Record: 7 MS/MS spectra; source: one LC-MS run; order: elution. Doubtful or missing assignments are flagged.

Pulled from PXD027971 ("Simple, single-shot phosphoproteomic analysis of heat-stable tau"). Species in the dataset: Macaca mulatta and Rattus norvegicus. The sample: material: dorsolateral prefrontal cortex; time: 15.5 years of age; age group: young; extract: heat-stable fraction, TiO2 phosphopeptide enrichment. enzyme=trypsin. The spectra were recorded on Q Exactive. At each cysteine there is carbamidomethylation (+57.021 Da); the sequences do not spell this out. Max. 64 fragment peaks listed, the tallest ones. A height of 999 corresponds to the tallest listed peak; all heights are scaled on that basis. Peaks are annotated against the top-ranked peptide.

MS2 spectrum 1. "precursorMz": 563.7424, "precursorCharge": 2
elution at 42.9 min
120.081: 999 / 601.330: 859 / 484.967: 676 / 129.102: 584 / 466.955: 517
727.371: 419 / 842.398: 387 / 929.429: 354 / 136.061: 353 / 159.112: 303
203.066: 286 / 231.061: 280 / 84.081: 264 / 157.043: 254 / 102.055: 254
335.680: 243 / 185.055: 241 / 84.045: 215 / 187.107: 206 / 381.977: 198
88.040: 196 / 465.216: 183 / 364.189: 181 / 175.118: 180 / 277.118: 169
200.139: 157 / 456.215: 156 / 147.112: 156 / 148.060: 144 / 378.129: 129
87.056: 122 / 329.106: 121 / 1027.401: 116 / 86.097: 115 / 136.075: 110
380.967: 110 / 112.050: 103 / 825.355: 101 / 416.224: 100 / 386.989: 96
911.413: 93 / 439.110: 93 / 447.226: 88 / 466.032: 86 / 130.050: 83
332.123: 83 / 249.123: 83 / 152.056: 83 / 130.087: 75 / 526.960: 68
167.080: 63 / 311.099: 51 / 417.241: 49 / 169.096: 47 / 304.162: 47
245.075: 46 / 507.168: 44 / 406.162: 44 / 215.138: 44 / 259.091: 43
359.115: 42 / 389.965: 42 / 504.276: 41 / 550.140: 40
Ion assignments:
mz,ion
175.118,y1 +R
304.162,y2 +E
601.330,y5 +SLP
335.680,y6-H2O++
167.080,b2-H3PO4
84.045,imm. E-H2O
86.097,imm. L/I
102.055,imm. E
Suggested sequence: S[Phospho]PSSSSLPER
Posterior probability: 80%

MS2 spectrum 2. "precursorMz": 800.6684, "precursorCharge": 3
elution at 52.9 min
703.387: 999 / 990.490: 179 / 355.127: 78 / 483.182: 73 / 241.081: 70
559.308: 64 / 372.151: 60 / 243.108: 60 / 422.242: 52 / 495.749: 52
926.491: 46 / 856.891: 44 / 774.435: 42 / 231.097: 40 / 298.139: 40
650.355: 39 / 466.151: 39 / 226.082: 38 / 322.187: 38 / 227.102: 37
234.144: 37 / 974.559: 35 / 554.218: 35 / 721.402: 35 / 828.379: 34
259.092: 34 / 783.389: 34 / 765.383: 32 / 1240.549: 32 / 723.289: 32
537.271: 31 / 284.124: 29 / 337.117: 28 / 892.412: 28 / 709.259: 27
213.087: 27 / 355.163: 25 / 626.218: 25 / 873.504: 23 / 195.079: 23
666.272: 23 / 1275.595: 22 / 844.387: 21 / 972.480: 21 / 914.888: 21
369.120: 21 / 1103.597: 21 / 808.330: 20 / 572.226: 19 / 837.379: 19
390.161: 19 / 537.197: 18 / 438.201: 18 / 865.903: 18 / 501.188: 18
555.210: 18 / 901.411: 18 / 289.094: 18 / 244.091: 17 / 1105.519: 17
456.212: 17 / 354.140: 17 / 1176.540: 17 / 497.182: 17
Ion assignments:
mz,ion
422.242,y3 +M[Oxidation]KK
537.271,y4 +D
650.355,y5 +L
765.383,y6 +D
990.490,y8 +PQ
495.749,y8++
1105.519,y9 +D
914.888,y16++
259.092,b2 +EE
501.188,b4 +NQ
572.226,b5 +A
926.491,y8-CH4SO
972.480,y8-H2O
1275.595,y11-H3PO4
837.379,y15-H3PO4++
865.903,y16-H3PO4++
901.411,y17-H3PO4++
241.081,b2-H2O
355.127,b3-H2O
483.182,b4-H2O
554.218,b5-H2O
555.210,b5-NH3
231.097,a2
284.124,GPE internal
298.139,PEA internal
354.140,ENQ-H2O internal
355.163,AGPE internal
372.151,ENQ internal
Suggested sequence: EENQAGPEATTS[Phospho]DPQDLDM[Oxidation]KK
Posterior probability: 50%
Not ruled out: EENQAGPEATT[Phospho]SDPQDLDM[Oxidation]KK, probability 30%; EENQAGPEAT[Phospho]TSDPQDLDM[Oxidation]KK, probability 15%
Localization is not certain.

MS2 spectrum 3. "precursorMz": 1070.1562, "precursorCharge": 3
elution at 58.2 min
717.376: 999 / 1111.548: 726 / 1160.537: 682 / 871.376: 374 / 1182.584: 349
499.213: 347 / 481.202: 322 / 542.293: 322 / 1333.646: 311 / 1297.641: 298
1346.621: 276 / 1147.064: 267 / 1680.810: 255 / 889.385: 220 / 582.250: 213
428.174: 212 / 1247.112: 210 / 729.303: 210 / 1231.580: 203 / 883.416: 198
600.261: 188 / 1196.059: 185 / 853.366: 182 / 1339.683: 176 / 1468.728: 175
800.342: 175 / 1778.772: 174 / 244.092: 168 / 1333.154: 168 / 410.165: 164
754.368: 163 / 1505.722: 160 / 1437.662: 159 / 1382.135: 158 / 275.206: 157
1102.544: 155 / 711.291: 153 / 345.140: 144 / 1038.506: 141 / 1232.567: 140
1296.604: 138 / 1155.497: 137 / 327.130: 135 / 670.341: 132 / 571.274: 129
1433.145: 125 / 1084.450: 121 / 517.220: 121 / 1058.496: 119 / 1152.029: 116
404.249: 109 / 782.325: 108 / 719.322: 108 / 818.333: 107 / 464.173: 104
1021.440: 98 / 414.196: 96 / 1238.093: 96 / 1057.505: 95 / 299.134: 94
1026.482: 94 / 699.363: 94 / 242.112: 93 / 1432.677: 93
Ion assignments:
mz,ion
275.206,y2 +KK
404.249,y3 +E
717.376,y6 +PSE
1084.450,y9 +GET[Phospho]
1155.497,y10 +A
1437.662,y13 +PGK
719.322,y13++
1778.772,y16 +PDE
1160.537,y22++
1196.059,y23++ +A
1231.580,y24++ +A
1346.621,y26++ +TE
1382.135,y27++ +A
1432.677,y28++ +T
244.092,b3 +GEG
345.140,b4 +T
517.220,b6 +TA
889.385,b10
699.363,y6-H2O
1057.505,y10-H3PO4
1339.683,y13-H3PO4
670.341,y13-H3PO4++
1468.728,y14-H3PO4
1680.810,y16-H3PO4
1111.548,y22-H3PO4++
1152.029,y22-NH3++
1147.064,y23-H3PO4++
1182.584,y24-H3PO4++
1247.112,y25-H3PO4++
1297.641,y26-H3PO4++
1333.154,y27-H3PO4++
327.130,b4-H2O
428.174,b5-H2O
499.213,b6-H2O
600.261,b7-H2O
729.303,b8-H2O
800.342,b9-H2O
871.376,b10-H2O
414.196,PATGS internal
542.293,PATGSK internal
571.274,PSEEK internal
1333.646,y27-H3PO4++ iso1
Suggested sequence: GEGTTATEAAPATGSKPDEPGKAGET[Phospho]PSEEKK
Posterior probability: 98%
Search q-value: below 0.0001

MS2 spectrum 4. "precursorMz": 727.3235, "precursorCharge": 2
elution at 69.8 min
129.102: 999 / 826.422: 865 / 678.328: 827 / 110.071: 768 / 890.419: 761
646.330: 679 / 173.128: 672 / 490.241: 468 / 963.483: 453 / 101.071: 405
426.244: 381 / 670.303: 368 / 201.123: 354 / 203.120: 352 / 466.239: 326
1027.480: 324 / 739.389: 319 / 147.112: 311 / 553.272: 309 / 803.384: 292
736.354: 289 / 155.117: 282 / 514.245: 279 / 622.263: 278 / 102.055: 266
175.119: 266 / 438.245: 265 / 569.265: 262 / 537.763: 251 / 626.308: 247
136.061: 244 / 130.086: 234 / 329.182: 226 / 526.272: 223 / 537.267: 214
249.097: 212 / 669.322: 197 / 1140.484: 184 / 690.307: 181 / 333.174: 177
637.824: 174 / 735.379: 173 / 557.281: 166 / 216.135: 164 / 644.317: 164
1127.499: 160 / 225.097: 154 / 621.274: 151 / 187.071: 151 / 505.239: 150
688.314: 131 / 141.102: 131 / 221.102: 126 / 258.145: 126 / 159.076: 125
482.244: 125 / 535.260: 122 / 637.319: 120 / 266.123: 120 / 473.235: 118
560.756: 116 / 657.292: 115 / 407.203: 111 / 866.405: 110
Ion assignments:
mz,ion
175.119,y1 +R
490.241,y4 +PAM[Oxidation]
201.123,b2 +SI
329.182,b3 +Q
466.239,b4 +H
553.272,b5 +S
426.244,y4-CH4SO
557.281,y5-CH4SO
690.307,y6-H3PO4
803.384,y7-H3PO4
890.419,y8-H3PO4
1027.480,y9-H3PO4
514.245,y9-H3PO4++
535.260,b5-H2O
735.379,b7-H3PO4
482.244,b9-H3PO4++
173.128,a2
438.245,a4
678.328,precursor-H3PO4++
101.071,imm. Q
110.071,imm. H
Suggested sequence: SIQHSIS[Phospho]MPAM[Oxidation]R
Posterior probability: 98%
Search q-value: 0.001

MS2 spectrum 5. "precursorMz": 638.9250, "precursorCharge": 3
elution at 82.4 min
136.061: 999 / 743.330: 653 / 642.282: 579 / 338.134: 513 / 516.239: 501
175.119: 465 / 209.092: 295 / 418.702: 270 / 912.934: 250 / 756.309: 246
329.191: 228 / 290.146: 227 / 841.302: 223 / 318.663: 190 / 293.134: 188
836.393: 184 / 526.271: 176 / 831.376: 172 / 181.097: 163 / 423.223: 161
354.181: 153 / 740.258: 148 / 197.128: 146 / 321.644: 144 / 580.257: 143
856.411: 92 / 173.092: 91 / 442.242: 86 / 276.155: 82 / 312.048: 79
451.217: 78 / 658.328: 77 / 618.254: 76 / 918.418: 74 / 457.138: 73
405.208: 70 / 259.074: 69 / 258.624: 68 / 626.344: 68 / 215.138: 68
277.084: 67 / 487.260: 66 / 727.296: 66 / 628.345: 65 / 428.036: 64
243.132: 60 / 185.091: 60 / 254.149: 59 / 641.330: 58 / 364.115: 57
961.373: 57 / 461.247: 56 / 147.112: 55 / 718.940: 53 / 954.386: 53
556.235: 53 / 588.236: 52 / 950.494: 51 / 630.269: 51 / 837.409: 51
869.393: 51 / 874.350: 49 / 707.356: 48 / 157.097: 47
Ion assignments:
mz,ion
175.119,y1 +R
290.146,y2 +D
516.239,y4 +PE
258.624,y4++
740.258,y6 +GS[Phospho]
841.302,y7 +T
954.386,y8 +L
874.350,b7
961.373,b8 +S
293.134,y5-H3PO4++
642.282,y6-H3PO4
321.644,y6-H3PO4++
743.330,y7-H3PO4
856.411,y8-H3PO4
209.092,b2-H2O
338.134,b3-H2O
451.217,b4-H2O
580.257,b5-H2O
727.296,b6-H2O
197.128,LT-H2O internal
215.138,LT internal
243.132,EL internal
259.074,EM[Oxidation]-H2O internal
277.084,EM[Oxidation] internal
364.115,M[Oxidation]ES internal
Suggested sequence: EPELEM[Oxidation]ESLTGS[Phospho]PEDR
Posterior probability: 99%
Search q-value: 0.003

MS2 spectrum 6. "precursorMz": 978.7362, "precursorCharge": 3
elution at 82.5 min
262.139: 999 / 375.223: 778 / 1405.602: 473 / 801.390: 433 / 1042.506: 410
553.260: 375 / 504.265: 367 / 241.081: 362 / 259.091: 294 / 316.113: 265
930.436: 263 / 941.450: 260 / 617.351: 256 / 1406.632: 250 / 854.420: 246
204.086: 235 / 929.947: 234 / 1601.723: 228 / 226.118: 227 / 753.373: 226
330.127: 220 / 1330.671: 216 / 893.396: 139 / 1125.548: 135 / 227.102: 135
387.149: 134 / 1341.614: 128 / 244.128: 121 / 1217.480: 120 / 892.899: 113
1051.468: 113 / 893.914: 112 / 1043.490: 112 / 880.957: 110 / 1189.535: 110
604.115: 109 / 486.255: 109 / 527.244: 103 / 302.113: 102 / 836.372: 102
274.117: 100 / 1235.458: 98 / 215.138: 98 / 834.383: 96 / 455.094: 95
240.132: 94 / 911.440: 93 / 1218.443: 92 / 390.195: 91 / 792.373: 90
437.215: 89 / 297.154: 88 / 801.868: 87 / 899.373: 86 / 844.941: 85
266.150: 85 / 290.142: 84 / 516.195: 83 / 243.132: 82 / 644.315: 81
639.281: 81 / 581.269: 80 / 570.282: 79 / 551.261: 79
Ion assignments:
mz,ion
262.139,y2 +DK
390.195,y3 +Q
553.260,y4 +Y
753.373,y6 +SL
854.420,y7 +T
941.450,y8 +S
1042.506,y9 +T
1189.535,y10 +M[Oxidation]
1405.602,y12 +SE
1601.723,y14 +PV
244.128,y2-H2O
1341.614,y12-CH4SO
792.373,y14-H2O++
387.149,SSPD internal
Suggested sequence: S[Phospho]EKQSSPDQVS[Phospho]PVSEM[Oxidation]TSTSLYQDK
Posterior probability: 30%
Not ruled out: S[Phospho]EKQSS[Phospho]PDQVSPVSEM[Oxidation]TSTSLYQDK, probability 25%; SEKQSS[Phospho]PDQVS[Phospho]PVSEM[Oxidation]TSTSLYQDK, probability 15%; SEKQS[Phospho]SPDQVS[Phospho]PVSEM[Oxidation]TSTSLYQDK, probability 5%
Localization is not certain.

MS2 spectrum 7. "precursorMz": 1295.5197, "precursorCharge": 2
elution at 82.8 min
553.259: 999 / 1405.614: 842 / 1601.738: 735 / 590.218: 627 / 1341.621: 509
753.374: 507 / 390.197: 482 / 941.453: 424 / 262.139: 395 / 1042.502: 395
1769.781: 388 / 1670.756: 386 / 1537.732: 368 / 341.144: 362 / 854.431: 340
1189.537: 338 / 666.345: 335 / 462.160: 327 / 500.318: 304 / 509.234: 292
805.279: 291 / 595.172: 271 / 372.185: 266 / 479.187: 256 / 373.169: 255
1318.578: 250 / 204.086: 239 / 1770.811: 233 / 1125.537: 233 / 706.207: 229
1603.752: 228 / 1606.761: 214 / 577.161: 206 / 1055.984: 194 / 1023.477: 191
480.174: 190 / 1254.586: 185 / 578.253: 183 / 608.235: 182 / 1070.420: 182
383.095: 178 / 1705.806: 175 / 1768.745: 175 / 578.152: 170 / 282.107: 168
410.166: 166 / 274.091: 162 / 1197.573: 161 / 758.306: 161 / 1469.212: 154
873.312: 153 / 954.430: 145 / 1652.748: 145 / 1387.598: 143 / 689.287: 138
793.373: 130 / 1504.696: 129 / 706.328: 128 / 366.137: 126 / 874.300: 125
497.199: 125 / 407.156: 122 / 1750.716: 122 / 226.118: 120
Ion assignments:
mz,ion
262.139,y2 +DK
390.197,y3 +Q
553.259,y4 +Y
666.345,y5 +L
753.374,y6 +S
854.431,y7 +T
941.453,y8 +S
1042.502,y9 +T
1189.537,y10 +M[Oxidation]
1318.578,y11 +E
1405.614,y12 +S
1504.696,y13 +V
1601.738,y14 +P
1768.745,y15 +S[Phospho]
383.095,b3 +QSS[Phospho]
595.172,b5 +PD
372.185,y3-H2O
373.169,y3-NH3
1125.537,y10-CH4SO
1254.586,y11-CH4SO
1341.621,y12-CH4SO
1387.598,y12-H2O
1537.732,y14-CH4SO
1670.756,y15-H3PO4
1750.716,y15-H2O
497.199,b5-H3PO4
577.161,b5-H2O
578.152,b5-NH3
706.207,b6-NH3
805.279,b7-NH3
341.144,PDQ internal
407.156,YQD internal
Suggested sequence: QSS[Phospho]PDQVS[Phospho]PVSEM[Oxidation]TSTSLYQDK
Posterior probability: 80%
Not ruled out: QS[Phospho]SPDQVS[Phospho]PVSEM[Oxidation]TSTSLYQDK, probability 20%
Localization is not certain.